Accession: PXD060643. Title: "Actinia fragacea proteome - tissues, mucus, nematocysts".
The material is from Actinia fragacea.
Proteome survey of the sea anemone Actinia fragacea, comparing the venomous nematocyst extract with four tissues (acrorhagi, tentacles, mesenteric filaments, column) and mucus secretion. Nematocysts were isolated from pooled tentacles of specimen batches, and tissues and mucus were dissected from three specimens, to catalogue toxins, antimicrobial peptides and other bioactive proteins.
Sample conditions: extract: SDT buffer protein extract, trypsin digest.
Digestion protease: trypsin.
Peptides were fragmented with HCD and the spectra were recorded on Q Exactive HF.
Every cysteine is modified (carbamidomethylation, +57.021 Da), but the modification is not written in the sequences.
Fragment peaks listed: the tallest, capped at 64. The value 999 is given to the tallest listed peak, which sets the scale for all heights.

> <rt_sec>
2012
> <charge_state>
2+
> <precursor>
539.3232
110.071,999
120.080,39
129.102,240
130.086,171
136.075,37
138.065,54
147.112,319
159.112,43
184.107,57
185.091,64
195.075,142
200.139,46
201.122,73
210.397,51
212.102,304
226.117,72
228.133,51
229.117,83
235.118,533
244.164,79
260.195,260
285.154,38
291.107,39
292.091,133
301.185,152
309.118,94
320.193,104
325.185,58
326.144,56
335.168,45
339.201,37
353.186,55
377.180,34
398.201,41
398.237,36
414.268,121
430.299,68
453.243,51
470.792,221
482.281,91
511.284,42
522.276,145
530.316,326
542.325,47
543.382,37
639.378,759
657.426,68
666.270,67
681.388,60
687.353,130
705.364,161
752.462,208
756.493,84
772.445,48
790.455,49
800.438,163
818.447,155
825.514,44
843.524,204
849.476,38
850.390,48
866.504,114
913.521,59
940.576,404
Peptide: HPSVNLGILK
P(correct): 0.99
Could also be: -
PTMs: none
Calculated mass: 1076.6342 Da
Precursor mass error: -2.2 ppm
Cleavages seen: 9 of 9
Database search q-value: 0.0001
Cleavage: one end was not made by the enzyme
Order not shown by the fragments: none
Ion assignments: 147.112 (y1), 260.195 (y2), 430.299 (y4), 543.382 (y5), 657.426 (y6), 756.493 (y7), 843.524 (y8), 940.576 (y9), 470.792 (y9^2), 235.118 (b2), 705.364 (b7), 353.186 (b7^2), 818.447 (b8), 129.102 (y1-18), 130.086 (y1-17), 825.514 (y8-18), 687.353 (b7-18), 800.438 (b8-18), 913.521 (b9-18), 790.455 (a8), 530.316 (precursor-18^2), 185.091 (int(PS)), 200.139 (int(NL-28)), 228.133 (int(NL)), 285.154 (int(NLG)), 398.201 (int(PSVN)), 398.237 (int(NLGI)), 511.284 (int(PSVNL)), 110.071 (immonium H)